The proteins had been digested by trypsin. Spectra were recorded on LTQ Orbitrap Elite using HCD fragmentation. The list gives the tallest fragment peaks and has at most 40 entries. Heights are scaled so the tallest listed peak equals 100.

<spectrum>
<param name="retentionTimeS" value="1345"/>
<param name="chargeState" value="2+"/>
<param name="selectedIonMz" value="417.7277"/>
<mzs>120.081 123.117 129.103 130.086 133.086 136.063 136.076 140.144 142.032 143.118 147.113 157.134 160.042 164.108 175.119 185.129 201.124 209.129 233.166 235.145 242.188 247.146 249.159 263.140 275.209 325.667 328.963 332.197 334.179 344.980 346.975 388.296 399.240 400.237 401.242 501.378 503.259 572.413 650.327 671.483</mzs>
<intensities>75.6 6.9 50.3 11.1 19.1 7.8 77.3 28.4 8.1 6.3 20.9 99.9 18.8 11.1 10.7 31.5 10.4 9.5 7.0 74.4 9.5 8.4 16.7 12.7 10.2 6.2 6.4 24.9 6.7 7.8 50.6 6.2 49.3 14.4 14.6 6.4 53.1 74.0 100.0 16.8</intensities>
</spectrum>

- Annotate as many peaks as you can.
  120.081: immonium F, 129.103: y1-18, 130.086: y1-17, 147.113: y1, 157.134: a2, 185.129: b2, 201.124: y2-17, 325.667: y6^2, 332.197: b3, 503.259: b5, 650.327: y6

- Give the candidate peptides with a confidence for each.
  ALFGNNAK
Conf.: almost certain

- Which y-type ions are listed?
  y1 and y6.